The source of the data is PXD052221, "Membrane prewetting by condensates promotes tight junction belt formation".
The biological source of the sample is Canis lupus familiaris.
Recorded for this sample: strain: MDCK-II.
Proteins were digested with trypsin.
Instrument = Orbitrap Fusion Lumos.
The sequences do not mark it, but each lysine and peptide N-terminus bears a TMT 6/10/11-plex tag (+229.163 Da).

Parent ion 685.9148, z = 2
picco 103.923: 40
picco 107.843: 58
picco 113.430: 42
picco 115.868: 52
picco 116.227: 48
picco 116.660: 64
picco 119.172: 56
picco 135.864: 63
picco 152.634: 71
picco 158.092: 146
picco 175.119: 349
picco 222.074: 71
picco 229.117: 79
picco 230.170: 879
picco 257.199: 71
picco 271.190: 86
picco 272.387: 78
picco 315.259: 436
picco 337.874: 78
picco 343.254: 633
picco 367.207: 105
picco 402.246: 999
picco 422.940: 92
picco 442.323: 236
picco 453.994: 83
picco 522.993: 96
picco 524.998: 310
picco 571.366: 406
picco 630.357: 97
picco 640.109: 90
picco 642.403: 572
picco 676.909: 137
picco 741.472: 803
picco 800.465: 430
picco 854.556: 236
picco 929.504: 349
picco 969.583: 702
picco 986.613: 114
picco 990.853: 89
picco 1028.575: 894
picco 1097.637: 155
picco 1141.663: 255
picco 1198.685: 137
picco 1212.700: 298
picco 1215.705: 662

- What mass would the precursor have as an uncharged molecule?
  M = (m/z − 1.00728) × 2 = 1369.815 Da.

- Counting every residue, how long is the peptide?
  Length: 10 residues.

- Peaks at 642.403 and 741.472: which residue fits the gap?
  A gap of 99.069 fits valine (V), residue mass 99.068.

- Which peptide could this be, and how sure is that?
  {"IVEAVLDQVR": "99%"}

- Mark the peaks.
  158.092 is y1-NH3, 175.119 is y1, 229.117 is internal VE, 230.170 is whole tag, 315.259 is a1, 343.254 is b1, 402.246 is y3, 442.323 is b2, 571.366 is b3, 630.357 is y5, 642.403 is b4, 676.909 is precursor-H2O²⁺, 741.472 is b5, 800.465 is y7, 854.556 is b6, 929.504 is y8, 969.583 is b7, 1028.575 is y9, 1097.637 is b8

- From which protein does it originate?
  A-kinase anchoring protein 13 (A0A8C0M3K3), residues 1263 to 1272 (other genes whose proteins hold it: 2).

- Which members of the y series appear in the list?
  y1, y3, y5, y7, y8 and y9.

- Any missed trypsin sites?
  None.

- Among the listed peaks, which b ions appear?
  b1, b2, b3, b4, b5, b6, b7 and b8.